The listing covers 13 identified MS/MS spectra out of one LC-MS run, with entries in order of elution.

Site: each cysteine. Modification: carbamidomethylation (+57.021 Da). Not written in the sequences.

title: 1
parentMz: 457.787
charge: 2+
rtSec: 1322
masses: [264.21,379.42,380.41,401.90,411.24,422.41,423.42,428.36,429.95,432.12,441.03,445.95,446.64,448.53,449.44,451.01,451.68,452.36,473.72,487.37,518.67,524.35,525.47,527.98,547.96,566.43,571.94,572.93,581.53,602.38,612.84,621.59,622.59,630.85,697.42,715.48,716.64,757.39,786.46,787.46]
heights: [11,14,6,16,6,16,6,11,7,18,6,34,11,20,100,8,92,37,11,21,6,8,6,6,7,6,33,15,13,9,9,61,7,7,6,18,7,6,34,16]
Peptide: KAIDLGVAK
Certainty: secure, 99%
Modified residues: none
Intensity explained: 18%
Measured neutral mass: 913.559 Da
Labelled peaks: y8 (786.46), y5 (487.37), y7 (715.48), y8 13C (787.46), b4 (428.36), y6 (602.38), b5-NH3 (524.35), y7 13C (716.64), b4-NH3 (411.24)

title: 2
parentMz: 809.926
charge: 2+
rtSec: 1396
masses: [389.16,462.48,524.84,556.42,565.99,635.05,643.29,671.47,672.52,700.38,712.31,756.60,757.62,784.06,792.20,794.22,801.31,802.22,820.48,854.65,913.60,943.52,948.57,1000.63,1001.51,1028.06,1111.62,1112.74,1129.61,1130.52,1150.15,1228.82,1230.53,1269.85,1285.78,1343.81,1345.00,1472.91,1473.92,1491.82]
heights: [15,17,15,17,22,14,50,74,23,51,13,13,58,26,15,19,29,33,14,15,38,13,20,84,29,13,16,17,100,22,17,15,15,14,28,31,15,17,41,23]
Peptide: GYIGVESNKPNAIEK
Certainty: secure, 99%
Modified residues: none
Intensity explained: 58%
Measured neutral mass: 1617.837 Da
Labelled peaks: y10 (1129.61), y9 (1000.63), y6 (671.47), y12++ (643.29), y8 (913.60), b13 (1343.81), y9 13C (1001.51), p-H2O++ (801.31), y12 (1285.78), y6 13C (672.52), y10 13C (1130.52), b9 (948.57), b14 (1472.91), y5-H2O or y10-H2O++ (556.42), y10-NH3 (1112.74), y10-H2O (1111.62), b13 13C (1345.00), y11 (1228.82), b8 (820.48)

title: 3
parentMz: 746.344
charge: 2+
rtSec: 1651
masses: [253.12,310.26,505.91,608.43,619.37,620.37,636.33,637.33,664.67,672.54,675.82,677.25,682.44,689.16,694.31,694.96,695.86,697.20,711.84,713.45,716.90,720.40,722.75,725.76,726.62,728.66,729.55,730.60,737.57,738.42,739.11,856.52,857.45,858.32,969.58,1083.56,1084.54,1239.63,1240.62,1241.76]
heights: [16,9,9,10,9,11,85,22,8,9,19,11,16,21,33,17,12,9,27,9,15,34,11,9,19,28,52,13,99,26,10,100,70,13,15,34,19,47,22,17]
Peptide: DHGVNIPYCFNR
Certainty: secure, 99%
Modified residues: only the fixed ones
Intensity explained: 57%
Source protein: Orotate phosphoribosyltransferase (pyrE, A0AAC9QVD9)
Measured neutral mass: 1490.673 Da
Labelled peaks: y6 (856.52), p-H2O++ (737.57), b6 (636.33), y6 13C (857.45), y10 (1239.63), y8 (1083.56), y10 13C (1240.62), b6 13C (637.33), y11++ (689.16), y8 13C (1084.54), b2 (253.12), y7 (969.58), y10++ (620.37), b3 (310.26), b6-NH3 (619.37)

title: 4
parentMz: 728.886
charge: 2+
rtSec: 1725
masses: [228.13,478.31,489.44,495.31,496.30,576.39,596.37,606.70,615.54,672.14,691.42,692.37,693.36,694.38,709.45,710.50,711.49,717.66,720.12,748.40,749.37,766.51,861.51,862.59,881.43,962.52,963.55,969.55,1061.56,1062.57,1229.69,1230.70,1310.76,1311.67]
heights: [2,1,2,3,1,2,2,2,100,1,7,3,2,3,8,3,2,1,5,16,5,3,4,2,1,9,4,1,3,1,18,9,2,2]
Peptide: NLPAVTLGDSDNLK
Certainty: secure, 99%
Modified residues: none
Intensity explained: 87%
Measured neutral mass: 1455.757 Da
Labelled peaks: y12++ (615.54), y12 (1229.69), y7 (748.40), y9 (962.52), y12 13C (1230.70), b7 (709.45), p-H2O++ (720.12), y8 (861.51), y9 13C (963.55), b5 (495.31), b7 13C (710.50), y10 (1061.56), b8 (766.51), b2 (228.13), y8 13C (862.59), b6 (596.37), b13 13C (1311.67), b13 (1310.76), y5 (576.39), b9 (881.43), y10 13C (1062.57), b5 13C (496.30), b5-NH3 (478.31)

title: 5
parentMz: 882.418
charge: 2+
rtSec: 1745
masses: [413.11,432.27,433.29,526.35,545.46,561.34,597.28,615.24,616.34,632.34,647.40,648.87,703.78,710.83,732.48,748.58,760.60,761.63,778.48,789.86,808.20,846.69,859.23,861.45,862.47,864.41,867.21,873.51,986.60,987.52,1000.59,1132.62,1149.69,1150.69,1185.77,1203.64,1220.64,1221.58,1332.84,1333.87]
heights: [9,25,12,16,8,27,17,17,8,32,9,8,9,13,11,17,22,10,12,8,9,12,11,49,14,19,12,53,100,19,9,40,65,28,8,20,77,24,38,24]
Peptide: DDLSIAYTPGVAEPCR
Certainty: secure, 99%
Modified residues: only the fixed ones
Intensity explained: 74%
Measured neutral mass: 1762.821 Da
Labelled peaks: y9 (986.60), y11 (1220.64), y10 (1149.69), p-H2O++ (873.51), b8-H2O (861.45), b11 (1132.62), b13 (1332.84), y5 (632.34), y10 13C (1150.69), y4 (561.34), y3 (432.27), y11 13C (1221.58), b12 (1203.64), y9 13C (987.52), b6-H2O (597.28), b6 or y5-NH3 (615.24), b5-H2O (526.35), b8-H2O 13C (862.47), y13++ (710.83), b7 (778.48)

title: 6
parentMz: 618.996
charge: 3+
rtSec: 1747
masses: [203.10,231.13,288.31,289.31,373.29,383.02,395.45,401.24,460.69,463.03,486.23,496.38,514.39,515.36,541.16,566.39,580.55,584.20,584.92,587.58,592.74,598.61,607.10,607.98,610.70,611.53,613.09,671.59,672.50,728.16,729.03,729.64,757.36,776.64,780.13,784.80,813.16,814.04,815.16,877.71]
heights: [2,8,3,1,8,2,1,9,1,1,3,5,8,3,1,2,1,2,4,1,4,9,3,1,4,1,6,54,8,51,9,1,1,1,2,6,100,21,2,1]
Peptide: TEGIIPAVESAHAVAYAR
Certainty: probable, 90%
Modified residues: none
Intensity explained: 74%
Measured neutral mass: 1853.966 Da
Labelled peaks: y16++ (813.16), y13++ (671.59), y14++ (728.16), b4 (401.24), b2 (231.13), b5 (514.39), a4 (373.29), y15++ (784.80), p-H2O+++ (613.09), b5-H2O (496.38), b3 (288.31), b5 13C (515.36), a2 (203.10)

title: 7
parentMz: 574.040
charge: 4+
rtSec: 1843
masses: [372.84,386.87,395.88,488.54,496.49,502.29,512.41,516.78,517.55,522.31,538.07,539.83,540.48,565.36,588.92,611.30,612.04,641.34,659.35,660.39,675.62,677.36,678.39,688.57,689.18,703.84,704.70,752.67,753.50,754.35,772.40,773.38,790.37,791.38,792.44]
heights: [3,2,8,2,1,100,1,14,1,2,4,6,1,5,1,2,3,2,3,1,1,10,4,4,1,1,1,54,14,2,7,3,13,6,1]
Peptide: ETPDSFIPGQFVNPANPAVHR
Certainty: probable, 90%
Modified residues: none
Intensity explained: 75%
Measured neutral mass: 2292.131 Da
Labelled peaks: y14+++ (502.29), y14++ (752.67), b7 (790.37), b6 (677.36), b7++ (395.88), b7-H2O (772.40), b7 13C (791.38), y10++ (538.07), b6 13C (678.39), b6-H2O (659.35), b7-H2O 13C (773.38), y11++ (611.30), b6-H2O 13C (660.39)

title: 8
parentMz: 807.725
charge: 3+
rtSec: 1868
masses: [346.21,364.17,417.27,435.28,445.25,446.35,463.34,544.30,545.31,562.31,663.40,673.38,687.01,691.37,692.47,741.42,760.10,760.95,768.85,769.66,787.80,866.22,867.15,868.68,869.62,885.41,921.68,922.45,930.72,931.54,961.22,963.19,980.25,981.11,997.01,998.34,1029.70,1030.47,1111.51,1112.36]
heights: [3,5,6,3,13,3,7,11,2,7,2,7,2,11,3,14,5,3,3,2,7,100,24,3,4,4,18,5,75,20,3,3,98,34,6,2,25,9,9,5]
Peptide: EAYVVEPNPETHAVYEGIFEK
Certainty: probable, 90%
Modified residues: none
Intensity explained: 74%
Measured neutral mass: 2420.153 Da
Labelled peaks: y15++ (866.22), y17++ (980.25), y16++ (930.72), y18++ (1029.70), y16-H2O++ (921.68), y19+++ (741.42), b4-H2O (445.25), b6 (691.37), b5-H2O (544.30), y19++ or b10-NH3 (1111.51), b5 (562.31), b4 (463.34), b6-H2O (673.38), b3 (364.17), b14++ (768.85), b6 13C (692.47), b4-H2O 13C (446.35), a4 (435.28), b5-H2O 13C (545.31), a6 (663.40)

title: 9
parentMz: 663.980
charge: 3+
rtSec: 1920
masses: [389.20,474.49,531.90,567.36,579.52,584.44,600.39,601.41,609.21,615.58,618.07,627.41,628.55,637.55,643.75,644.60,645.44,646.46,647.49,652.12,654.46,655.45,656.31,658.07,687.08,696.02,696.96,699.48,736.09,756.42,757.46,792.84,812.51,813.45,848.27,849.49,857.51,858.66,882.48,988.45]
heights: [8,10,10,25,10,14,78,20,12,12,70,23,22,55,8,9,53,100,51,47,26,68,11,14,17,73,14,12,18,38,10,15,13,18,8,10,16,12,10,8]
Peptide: CDIIDCAVDATGVPEVGAK
Certainty: probable, 90%
Modified residues: only the fixed ones
Intensity explained: 51%
Measured neutral mass: 1988.918 Da
Labelled peaks: b12++ (646.46), y6 (600.39), b13++ (696.02), b11++ (618.07), b12-H2O++ (637.55), y8 (756.42), b10++ (567.36), y6 13C (601.41), y9 (857.51), p-H2O+++ (658.07), y7 (699.48), y8 13C (757.46), b9++ (531.90), b7 (848.27), b3 (389.20)

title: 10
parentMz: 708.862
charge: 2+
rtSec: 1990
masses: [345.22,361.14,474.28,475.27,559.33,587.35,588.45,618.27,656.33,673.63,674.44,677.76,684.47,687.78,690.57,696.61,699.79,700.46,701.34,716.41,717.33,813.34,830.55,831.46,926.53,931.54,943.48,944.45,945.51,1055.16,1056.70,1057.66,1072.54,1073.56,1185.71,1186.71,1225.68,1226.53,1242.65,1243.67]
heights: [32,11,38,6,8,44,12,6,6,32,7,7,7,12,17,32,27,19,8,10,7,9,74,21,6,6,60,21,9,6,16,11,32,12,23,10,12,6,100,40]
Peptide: ACEIINELEGIR
Certainty: secure, 99%
Modified residues: only the fixed ones
Intensity explained: 78%
Source protein: Anthranilate synthase component 1 (trpE, A0ABT5UJD0)
Measured neutral mass: 1415.709 Da
Labelled peaks: b11 (1242.65), y7 (830.55), y8 or b8 (943.48), y5 or b5 (587.35), b11 13C (1243.67), y4 or b4 (474.28), b9 (1072.54), y3 (345.22), y11++ (673.63), p-H2O++ (699.79), y10 (1185.71), y7 13C (831.46), y9 (1056.70), b9 13C (1073.56), b11-NH3 (1225.68), b3 (361.14), y9 13C (1057.66), y10 13C (1186.71), y6 (716.41), b7-NH3 (813.34), a5 (559.33), b6 (701.34), b6-NH3 (684.47), b11-NH3 13C (1226.53)

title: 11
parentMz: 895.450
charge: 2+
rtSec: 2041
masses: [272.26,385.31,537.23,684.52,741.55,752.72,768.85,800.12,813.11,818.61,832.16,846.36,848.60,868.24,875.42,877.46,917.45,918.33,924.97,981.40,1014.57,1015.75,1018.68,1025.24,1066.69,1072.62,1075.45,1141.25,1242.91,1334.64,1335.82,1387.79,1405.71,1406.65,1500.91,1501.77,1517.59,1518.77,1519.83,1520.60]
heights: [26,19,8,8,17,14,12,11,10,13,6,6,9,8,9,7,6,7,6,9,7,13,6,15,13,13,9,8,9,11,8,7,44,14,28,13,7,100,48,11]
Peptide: SAIEFDDLSAGDIAIPR
Certainty: probable, 90%
Modified residues: none
Intensity explained: 55%
Measured neutral mass: 1788.885 Da
Labelled peaks: y14 (1518.77), y14 13C (1519.83), b14 (1405.71), b15-H2O or y14-H2O (1500.91), y2 or b3 (272.26), y3 (385.31), y7 (741.55), b14 13C (1406.65), b13 (1334.64), b13 13C (1335.82), y6 (684.52), b14-H2O (1387.79)

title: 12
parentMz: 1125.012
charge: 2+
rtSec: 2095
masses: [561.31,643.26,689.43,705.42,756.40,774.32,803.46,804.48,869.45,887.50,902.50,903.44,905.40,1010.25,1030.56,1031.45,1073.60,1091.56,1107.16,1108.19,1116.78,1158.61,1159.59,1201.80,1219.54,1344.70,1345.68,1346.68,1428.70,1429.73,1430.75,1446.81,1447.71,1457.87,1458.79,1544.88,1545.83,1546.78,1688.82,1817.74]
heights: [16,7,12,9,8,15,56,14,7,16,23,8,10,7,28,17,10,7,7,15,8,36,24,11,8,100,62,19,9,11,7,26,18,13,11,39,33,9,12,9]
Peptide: TEDDMLSIWQQVNQEQER
Certainty: secure, 99%
Modified residues: none
Intensity explained: 88%
Measured neutral mass: 2248.009 Da
Labelled peaks: y10 (1344.70), y10 13C (1345.68), y6 (803.46), y12 (1544.88), y9 (1158.61), y12 13C (1545.83), y8 (1030.56), b12 (1446.81), y9 13C (1159.59), y7 (902.50), b12 13C (1447.71), y8 13C (1031.45), y4 (561.31), b8-H2O (887.50), b7-H2O (774.32), y6 13C (804.48), y11 (1457.87), b14 (1688.82), y5 (689.43), b12-NH3 (1429.73), y11 13C (1458.79), b8 (905.40), b9-H2O (1073.60), b6 (705.42), b12-H2O (1428.70), b15 (1817.74), y7 13C (903.44), b10 (1219.54), b12-NH3 13C (1430.75), b9 (1091.56), y16++ (1010.25)

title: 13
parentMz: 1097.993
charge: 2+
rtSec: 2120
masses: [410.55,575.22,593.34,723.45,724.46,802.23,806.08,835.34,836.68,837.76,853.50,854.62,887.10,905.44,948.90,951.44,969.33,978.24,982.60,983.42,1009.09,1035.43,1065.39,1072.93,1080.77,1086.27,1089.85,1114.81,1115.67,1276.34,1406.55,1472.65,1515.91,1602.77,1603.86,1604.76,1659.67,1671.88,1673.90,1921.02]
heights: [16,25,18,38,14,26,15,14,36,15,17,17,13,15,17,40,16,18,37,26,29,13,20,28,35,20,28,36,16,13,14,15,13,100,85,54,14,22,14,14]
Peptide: SDVGYAPYDLYDLGEFDQK
Certainty: probable, 90%
Modified residues: none
Intensity explained: 52%
Measured neutral mass: 2193.971 Da
Labelled peaks: y13 (1602.77), y13 13C (1603.86), y8 (951.44), y6 (723.45), y7 (836.68), y9 (1114.81), y13++ (802.23), b6-H2O (575.22), b6 (593.34), b8 (853.50), y9 13C (1115.67), y7 13C (837.76), b13 (1472.65), y14 (1673.90), b17 (1921.02), y6 13C (724.46), b8-H2O (835.34)

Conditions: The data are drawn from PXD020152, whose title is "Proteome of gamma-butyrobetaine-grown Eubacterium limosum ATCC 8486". Organism of origin: Eubacterium limosum. Recorded for this sample: strain: ATCC 8486; genome: CP019962.1; material: cells; treatment: gamma-butyrobetaine as growth substrate; dose: 50 mM; medium: defined anaerobic low salt medium. Digest: trypsin. Which instrument? Orbitrap Fusion. Fragment tolerance: 0.5 m/z.